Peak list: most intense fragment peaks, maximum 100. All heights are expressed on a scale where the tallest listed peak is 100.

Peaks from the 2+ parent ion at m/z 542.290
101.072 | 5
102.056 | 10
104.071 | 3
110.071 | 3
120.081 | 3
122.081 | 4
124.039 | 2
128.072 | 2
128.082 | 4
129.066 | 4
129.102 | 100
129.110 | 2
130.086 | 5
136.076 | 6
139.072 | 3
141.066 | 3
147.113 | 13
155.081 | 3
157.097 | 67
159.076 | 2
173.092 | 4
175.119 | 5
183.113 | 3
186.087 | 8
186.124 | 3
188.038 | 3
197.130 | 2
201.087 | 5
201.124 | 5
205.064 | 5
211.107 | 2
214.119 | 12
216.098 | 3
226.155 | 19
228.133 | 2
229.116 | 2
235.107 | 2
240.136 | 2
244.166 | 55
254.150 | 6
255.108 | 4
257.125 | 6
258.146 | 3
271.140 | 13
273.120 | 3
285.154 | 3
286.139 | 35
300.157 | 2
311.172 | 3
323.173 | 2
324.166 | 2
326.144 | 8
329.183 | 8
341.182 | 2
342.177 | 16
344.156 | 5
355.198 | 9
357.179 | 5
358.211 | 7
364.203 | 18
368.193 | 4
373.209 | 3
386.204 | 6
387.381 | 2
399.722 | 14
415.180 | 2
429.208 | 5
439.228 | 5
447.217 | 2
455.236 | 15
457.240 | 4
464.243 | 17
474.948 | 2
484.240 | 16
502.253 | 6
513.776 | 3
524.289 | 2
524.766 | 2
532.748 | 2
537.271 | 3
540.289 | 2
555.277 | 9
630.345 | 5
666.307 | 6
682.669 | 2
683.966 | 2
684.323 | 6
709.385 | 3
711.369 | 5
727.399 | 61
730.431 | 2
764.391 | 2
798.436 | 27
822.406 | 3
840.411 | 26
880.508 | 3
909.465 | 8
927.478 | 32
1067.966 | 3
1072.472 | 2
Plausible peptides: {"GVEAPKEEPK": "99%"}
Molecular formula: C47H78N12O17
Monoisotopic mass: 1082.5608 Da
Protein: Uncharacterized protein (AXG93_1774s1050, A0A176W489)
Protein positions: 72-81
Species: Marchantia polymorpha
Precursor neutral mass: 1082.565 Da
Peak labels: 147.11 -> y1, 244.17 -> y2, 373.21 -> y3, 502.25 -> y4, 630.35 -> y5, 727.40 -> y6, 364.20 -> y6++, 798.44 -> y7, 399.72 -> y7++, 927.48 -> y8, 464.24 -> y8++, 513.78 -> y9++, 157.10 -> b2, 286.14 -> b3, 357.18 -> b4, 711.37 -> b7, 840.41 -> b8, 130.09 -> y1-NH3, 226.16 -> y2-H2O, 355.20 -> y3-H2O, 484.24 -> y4-H2O, 709.39 -> y6-H2O, 909.47 -> y8-H2O, 455.24 -> y8-H2O++, 822.41 -> b8-H2O, 129.10 -> a2, 258.15 -> a3, 329.18 -> a4, 173.09 -> int EA-CO, 201.09 -> int EA, 201.12 -> int VE-CO, 211.11 -> int VE-H2O, 229.12 -> int VE, 300.16 -> int VEA, 102.06 -> E immonium

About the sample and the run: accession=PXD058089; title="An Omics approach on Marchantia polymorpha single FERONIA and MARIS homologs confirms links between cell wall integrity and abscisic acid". Biological source: Marchantia polymorpha. Sample details: run type: fraction series; material: thallus with rhizoids; pooled conditions: Tak-1, Tak-2, Mpfer-1, Mpmri-1; extract: strong cation exchange fractionation; fraction: SCX fraction 6. Digested with trypsin. Spectra were recorded on Q Exactive Plus using HCD fragmentation.